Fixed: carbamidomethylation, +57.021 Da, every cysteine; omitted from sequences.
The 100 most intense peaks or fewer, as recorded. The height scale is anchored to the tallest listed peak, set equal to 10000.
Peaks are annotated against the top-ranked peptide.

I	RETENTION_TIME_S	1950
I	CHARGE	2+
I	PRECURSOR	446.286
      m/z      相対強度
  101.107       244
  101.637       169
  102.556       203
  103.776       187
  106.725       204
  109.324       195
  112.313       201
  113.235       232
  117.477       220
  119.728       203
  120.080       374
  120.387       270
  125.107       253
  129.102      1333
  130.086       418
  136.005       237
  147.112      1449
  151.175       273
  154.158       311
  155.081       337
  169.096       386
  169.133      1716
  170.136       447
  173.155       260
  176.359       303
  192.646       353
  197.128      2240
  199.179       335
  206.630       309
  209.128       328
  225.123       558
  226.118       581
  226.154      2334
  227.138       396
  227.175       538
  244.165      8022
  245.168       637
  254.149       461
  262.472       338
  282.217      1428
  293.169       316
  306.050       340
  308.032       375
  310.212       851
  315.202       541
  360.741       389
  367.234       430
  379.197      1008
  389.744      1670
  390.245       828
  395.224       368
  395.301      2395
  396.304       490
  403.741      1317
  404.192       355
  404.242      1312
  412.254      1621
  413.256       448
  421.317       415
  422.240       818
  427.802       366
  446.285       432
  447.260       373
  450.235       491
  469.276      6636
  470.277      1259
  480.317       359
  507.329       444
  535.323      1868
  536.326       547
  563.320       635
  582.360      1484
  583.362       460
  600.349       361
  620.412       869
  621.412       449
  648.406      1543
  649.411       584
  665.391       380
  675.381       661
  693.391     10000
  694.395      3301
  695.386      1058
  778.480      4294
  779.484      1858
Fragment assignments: 244.17 y_2, 469.28 y_5, 778.48 y_8, 226.15 y_2-H2O, 197.13 internal LT[-18.0106], 779.48 y_8 13C, 169.13 internal LT[-18.0106]-CO, 389.74 y_8²⁺, 412.25 y_4, 648.41 b_7, 582.36 y_6, 147.11 y_1, 282.22 a_3, 129.10 y_1-H2O, 470.28 y_5 13C, 620.41 a_7, 310.21 b_3, 390.25 y_8²⁺ 13C, 245.17 y_2 13C, 649.41 b_7 13C, 226.12 internal GPA, 315.20 y_3, 227.18 b_2, 254.15 internal T[-18.0106]IG, 583.36 y_6 13C, 621.41 a_7 13C, 413.26 y_4 13C, 170.14 internal LT[-18.0106]-CO 13C, 446.29 precursor²⁺, 367.23 internal LT[-18.0106]IG, 130.09 y_1-NH3, 227.14 y_2-NH3, 169.10 internal PA, 665.39 y_7, 395.22 y_4-NH3, 480.32 b_5, 155.08 internal GP, 199.18 a_2, 206.63 y_4²⁺, 101.11 immonium K
Shortlist: {"LLT[-18.0106]IGPAPK": "90%"}
Modifications: dehydration on T3
Monoisotopic mass: 890.5589 Da
Intensity explained: 59%
Bond coverage: 8 of 8
Source protein: Electron transport protein SCO1/SenC (Fjoh_1663, A5FJC0)
Protein positions: 53-61
Protein's organism: Flavobacterium johnsoniae
Precursor neutral mass: 890.557 Da

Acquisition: The material is from Flavobacterium johnsoniae UW101. Conditions of this sample: strain: UW101; extract: SDS-PAGE gel bands, trypsin digest. Cleavage enzyme: trypsin. Spectra from Orbitrap Fusion Lumos.